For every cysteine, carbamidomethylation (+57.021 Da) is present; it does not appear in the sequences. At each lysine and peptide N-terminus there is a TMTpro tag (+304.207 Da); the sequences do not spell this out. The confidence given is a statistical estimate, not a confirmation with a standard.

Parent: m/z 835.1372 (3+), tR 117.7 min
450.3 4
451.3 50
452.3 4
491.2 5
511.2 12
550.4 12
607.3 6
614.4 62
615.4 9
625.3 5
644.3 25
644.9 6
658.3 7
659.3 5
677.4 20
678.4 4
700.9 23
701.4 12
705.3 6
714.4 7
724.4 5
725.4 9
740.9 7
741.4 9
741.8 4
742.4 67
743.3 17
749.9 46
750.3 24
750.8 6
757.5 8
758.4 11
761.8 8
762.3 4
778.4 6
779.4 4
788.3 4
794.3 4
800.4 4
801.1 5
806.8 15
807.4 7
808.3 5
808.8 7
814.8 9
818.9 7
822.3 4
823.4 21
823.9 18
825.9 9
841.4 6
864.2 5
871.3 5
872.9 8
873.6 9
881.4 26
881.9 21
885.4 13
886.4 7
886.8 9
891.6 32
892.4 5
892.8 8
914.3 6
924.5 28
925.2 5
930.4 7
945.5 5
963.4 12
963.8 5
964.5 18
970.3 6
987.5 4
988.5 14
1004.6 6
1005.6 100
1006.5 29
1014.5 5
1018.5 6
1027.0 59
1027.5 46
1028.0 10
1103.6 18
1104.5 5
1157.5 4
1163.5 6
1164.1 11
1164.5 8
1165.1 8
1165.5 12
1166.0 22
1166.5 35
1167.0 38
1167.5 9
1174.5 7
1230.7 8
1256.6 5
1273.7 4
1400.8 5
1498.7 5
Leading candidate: SVSVTLNPQGLDFVQYK
Conf.: confident, 99%
Mods: only the fixed ones | Precursor mass error: -3.3 ppm | Explained intensity: 53% | Cleavages seen: 14 of 16 | Species: Homo sapiens | Precursor neutral mass: 2502.390 Da | Order taken from the database: S1-V2, P8-Q9
Explained peaks:
451.3	y1
614.4	y2
742.4	y3
841.4	y4
988.5	y5
1103.6	y6
1273.7	y8
749.9	y10++
806.8	y11++
963.4	y14++
491.2	b2
677.4	b4
778.4	b5
891.6	b6
1005.6	b7
1230.7	b9
644.3	b10++
1400.8	b11
700.9	b11++
758.4	b12++
881.4	b14++
945.5	b15++
1027.0	b16++
724.4	y3-H2O
725.4	y3-NH3
1256.6	y8-NH3
873.6	b6-H2O
987.5	b7-H2O
550.4	a3
452.3	y1 isotope
615.4	y2 isotope
678.4	b4 isotope
743.3	y3 isotope
1006.5	b7 isotope
1104.5	y6 isotope

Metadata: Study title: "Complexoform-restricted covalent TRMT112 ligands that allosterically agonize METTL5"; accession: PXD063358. organism=Homo sapiens. Experimental condition: strain: Ramos; material: cells; extract: streptavidin enrichment of probe-labelled proteins (protein-directed ABPP); method: TMT multiplex, MS3, Orbitrap; multiplexed conditions: DMSO or competitors FWG-1A, FWG-1B, FWG-2A, FWG-2B (50 µM, 3 h) followed by alkyne probes FWG-3A, FWG-3B, FWG-4A, FWG-4B (10 µM, 1 h); fraction: 09. Digestion: trypsin. Fragmentation technique: CID. The fragment scans are low resolution (about ±0.5 m/z).